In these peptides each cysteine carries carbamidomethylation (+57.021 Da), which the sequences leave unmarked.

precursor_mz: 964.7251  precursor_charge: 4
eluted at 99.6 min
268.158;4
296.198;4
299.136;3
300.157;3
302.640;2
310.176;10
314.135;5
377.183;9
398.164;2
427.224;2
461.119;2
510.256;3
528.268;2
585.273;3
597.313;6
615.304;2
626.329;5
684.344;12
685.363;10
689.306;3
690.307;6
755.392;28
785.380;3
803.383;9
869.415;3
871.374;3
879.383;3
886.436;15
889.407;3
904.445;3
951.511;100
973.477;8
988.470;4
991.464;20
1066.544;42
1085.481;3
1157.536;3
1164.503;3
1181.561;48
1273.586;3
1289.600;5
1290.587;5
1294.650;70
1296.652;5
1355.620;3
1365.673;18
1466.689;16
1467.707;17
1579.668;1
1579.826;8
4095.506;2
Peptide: TFQPTDLTSPSNPNGEQYSLVLTAIDDPVASSSIYK (90%)
Formula: C170H263N41O61
Precursor error: -0.7 ppm
Cleavages seen: 16 of 35
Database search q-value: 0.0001
Taxon: Sordaria macrospora
Observed mass: 3854.871 Da
Order taken from the database: T1-Q3, P4-D6, P10-N12, P13-V21, L22-T23, P28-V29, S32-I34, Y35-K36
Fragment ions:
310.176: y2
597.313: y5
684.344: y6
755.392: y7
951.511: y9
1066.544: y10
1181.561: y11
1294.650: y12
1365.673: y13
1579.826: y15
377.183: b3
690.307: b6
803.383: b7
904.445: b8
991.464: b9
1289.600: b12
1467.707: y28-H2O 2+
785.380: b7-H2O
886.436: b8-H2O
973.477: b9-H2O
1157.536: b11-H2O
299.136: int(PSN)
300.157: int(AID)
314.135: int(PTD)
398.164: int(PNGE)
528.268: int(PTDLT)

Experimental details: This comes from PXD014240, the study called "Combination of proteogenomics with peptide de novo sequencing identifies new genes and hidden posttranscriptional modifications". organism=Sordaria macrospora. Sample conditions: strain: R19027 (wild type); genotype: wild type; genome: PRJNA391581; material: mycelium; time: 7 days; medium: BMM liquid medium; method: trypsin digestion, pH 8. For digestion, trypsin was used.